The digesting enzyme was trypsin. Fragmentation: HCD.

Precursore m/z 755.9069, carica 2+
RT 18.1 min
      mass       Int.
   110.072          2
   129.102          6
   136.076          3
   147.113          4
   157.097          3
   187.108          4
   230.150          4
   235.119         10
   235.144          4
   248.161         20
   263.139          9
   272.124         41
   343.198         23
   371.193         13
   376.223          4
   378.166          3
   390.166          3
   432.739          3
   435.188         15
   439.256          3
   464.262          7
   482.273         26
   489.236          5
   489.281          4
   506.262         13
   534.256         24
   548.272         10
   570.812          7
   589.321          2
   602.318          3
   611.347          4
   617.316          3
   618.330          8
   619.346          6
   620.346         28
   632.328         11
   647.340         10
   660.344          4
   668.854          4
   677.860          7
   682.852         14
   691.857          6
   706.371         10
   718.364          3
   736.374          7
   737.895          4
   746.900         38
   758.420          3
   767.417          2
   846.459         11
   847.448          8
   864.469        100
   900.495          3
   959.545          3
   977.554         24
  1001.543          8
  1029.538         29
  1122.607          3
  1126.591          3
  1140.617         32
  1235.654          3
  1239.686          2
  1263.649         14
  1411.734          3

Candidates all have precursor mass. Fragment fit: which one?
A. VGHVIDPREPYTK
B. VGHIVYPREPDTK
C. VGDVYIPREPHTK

Result: C, VGDVYIPREPHTK. Series b and y, matched ions: 9 for A, 9 for B and 26 for C.

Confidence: secure, 99%
Fragment assignments: y1 +K at 147.113, y2 +T at 248.161, y4 +PH at 482.273, y6 +RE at 767.417, y7 +P at 864.469, y7 2+ at 432.739, y8 +I at 977.554, y8 2+ at 489.281, y9 +Y at 1140.617, y9 2+ at 570.812, y10 +V at 1239.686, y10 2+ at 620.346, y11 2+ +D at 677.860, y12 +G at 1411.734, y12 2+ at 706.371, b2 +VG at 157.097, b3 +D at 272.124, b4 +V at 371.193, b5 +Y at 534.256, b6 +I at 647.340, b8 +PR at 900.495, b9 +E at 1029.538, b10 +P at 1126.591, b11 +H at 1263.649, b11 2+ at 632.328, b12 2+ +T at 682.852, y2-H2O at 230.150, y4-H2O at 464.262, y7-H2O at 846.459, y7-NH3 at 847.448, y8-H2O at 959.545, y9-H2O at 1122.607, y10-H2O 2+ at 611.347, y11-H2O 2+ at 668.854, b9-H2O 2+ at 506.262, a2 at 129.102, a4 at 343.198, a6 at 619.346, a9 at 1001.543, a11 at 1235.654, precursor-H2O 2+ at 746.900, int(PH) at 235.119, int(VY-CO) at 235.144, int(VY) at 263.139, int(VYI) at 376.223, int(DVY) at 378.166, int(GDVY) at 435.188, int(PREPH) at 617.316, int(PREPHT) at 718.364, immonium H at 110.072, immonium Y at 136.076